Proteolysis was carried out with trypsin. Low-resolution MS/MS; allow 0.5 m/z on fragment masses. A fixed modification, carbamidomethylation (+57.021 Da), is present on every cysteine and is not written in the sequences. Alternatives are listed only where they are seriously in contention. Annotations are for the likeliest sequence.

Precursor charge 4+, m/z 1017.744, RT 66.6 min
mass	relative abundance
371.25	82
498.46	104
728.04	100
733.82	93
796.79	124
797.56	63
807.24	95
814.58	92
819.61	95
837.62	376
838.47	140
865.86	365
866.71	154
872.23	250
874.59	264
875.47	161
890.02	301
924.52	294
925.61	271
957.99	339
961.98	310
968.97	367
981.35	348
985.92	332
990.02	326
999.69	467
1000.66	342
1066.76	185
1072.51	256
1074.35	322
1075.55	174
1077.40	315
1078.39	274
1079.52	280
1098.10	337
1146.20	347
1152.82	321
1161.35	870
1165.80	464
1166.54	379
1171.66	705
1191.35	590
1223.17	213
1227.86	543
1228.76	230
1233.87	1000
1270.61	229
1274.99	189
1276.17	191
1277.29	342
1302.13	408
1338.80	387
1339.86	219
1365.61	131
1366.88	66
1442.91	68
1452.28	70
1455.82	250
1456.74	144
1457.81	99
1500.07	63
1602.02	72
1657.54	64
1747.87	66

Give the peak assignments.
498.46 y4; 837.62 y7; 924.52 y8; 1166.54 y10; 1338.80 y12; 874.59 y16(2+); 1077.40 y19(2+); 872.23 y22(3+); 999.69 y26(3+); 1074.35 y28(3+); 1098.10 y29(3+); 1171.66 y31(3+); 371.25 b3; 1072.51 b9; 1455.82 b13; 796.79 b14(2+); 890.02 b15(2+); 1079.52 b18(2+); 1161.35 b19(2+); 1365.61 b23(2+); 1191.35 b31(3+); 819.61 y7-H2O; 1602.02 y28-H2O(2+); 1442.91 b25-H2O(2+); 1500.07 b26-H2O(2+); 838.47 y7 iso1; 1339.86 y12 iso1; 1456.74 b13 iso1

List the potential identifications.
(ac)-AKEWGYASHNGPDHWHELYPIAKGDNQSPIELHTK, strong